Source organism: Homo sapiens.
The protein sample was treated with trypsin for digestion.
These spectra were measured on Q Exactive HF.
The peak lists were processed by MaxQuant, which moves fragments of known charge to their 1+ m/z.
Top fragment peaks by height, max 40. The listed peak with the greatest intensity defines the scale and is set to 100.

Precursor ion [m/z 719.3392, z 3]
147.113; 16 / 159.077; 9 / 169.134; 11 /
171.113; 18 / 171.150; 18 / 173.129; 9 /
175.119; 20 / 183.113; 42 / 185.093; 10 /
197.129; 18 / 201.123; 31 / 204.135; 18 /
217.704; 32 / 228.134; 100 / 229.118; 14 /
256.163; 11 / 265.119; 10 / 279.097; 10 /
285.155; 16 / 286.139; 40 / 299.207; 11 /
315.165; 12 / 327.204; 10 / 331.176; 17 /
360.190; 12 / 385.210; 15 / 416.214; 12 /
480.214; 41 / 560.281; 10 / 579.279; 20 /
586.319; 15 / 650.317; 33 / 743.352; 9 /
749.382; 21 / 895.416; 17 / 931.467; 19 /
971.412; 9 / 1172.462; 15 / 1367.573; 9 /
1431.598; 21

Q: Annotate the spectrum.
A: 147.113 y1+, 204.135 y2+, 480.214 y4+, 579.279 y5+, 650.317 y6+, 749.382 y7+, 971.412 y8+, 1172.462 y10+, 1431.598 y13+, 228.134 b3+, 327.204 b4+, 315.165 y3-H2O+, 416.214 y4-CH4SO+, 586.319 y6-CH4SO+, 299.207 a4+, 159.077 GT internal, 171.113 AV internal, 201.123 ID-CO internal, 229.118 ID internal, 286.139 GID internal, 385.210 VGID internal

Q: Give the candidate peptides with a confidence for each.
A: GAVVGIDLGTTNSC[Cysteinyl]VAVM[Oxidation]EGK
ID confidence: good, 90%

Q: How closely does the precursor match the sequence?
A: That is an error of -0.1 ppm, since the calculated m/z is 719.3393.

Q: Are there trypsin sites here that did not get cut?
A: There are none.

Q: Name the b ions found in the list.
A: b3 and b4.